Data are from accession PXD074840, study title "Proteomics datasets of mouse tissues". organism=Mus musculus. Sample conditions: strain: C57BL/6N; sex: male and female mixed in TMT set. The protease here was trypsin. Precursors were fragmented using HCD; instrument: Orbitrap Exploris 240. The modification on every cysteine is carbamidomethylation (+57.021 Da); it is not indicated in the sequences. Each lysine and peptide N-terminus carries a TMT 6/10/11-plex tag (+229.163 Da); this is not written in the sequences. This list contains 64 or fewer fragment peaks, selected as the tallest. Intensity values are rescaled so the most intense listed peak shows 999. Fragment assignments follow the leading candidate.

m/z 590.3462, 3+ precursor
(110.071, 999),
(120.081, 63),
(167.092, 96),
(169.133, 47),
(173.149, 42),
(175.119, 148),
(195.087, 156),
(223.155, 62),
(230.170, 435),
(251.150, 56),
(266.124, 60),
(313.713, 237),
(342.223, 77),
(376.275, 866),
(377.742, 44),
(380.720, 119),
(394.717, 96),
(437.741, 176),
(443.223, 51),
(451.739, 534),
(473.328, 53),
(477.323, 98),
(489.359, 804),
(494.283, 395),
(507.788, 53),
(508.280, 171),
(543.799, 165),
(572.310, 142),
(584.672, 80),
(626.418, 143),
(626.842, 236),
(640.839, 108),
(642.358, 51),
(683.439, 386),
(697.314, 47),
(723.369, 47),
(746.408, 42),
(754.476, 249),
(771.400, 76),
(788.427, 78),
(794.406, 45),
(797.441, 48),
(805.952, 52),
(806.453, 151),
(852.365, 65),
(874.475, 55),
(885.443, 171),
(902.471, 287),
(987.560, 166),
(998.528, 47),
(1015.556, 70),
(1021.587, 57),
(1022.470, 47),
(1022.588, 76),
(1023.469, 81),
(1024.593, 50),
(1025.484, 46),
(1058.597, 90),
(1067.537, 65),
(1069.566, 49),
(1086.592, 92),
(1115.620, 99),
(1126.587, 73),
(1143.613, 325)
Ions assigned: 376.275 is y1 +K, 489.359 is y2 +L, 626.418 is y3 +H, 313.713 is y3^2, 683.439 is y4 +G, 342.223 is y4^2, 754.476 is y5 +A, 377.742 is y5^2, 788.427 is b4, 394.717 is b4^2, 902.471 is b5 +N, 451.739 is b5^2, 1015.556 is b6 +I, 508.280 is b6^2, 1086.592 is b7 +A, 543.799 is b7^2, 1143.613 is b8 +G, 572.310 is b8^2, 640.839 is b9^2 +H, 626.842 is y9-H2O^2, 642.358 is b3-NH3, 771.400 is b4-NH3, 885.443 is b5-NH3, 443.223 is b5-NH3^2, 998.528 is b6-NH3, 1069.566 is b7-NH3, 1126.587 is b8-NH3, 874.475 is a5, 987.560 is a6, 1058.597 is a7, 1115.620 is a8, 584.672 is precursor-NH3^3, 167.092 is internal-GH-CO, 195.087 is internal-GH, 223.155 is internal-HL-CO, 251.150 is internal-HL, 266.124 is internal-AGH, 110.071 is H immonium, 230.170 is cleaved tag
Top hit: RLCENIAGHLK (99%)
Chemical formula: C71[13C]8H135N21[15N]2O20S
Precursor error: -0.9 ppm
Share of listed intensity explained: 79%
Residues whose order the peaks leave open: R1-E4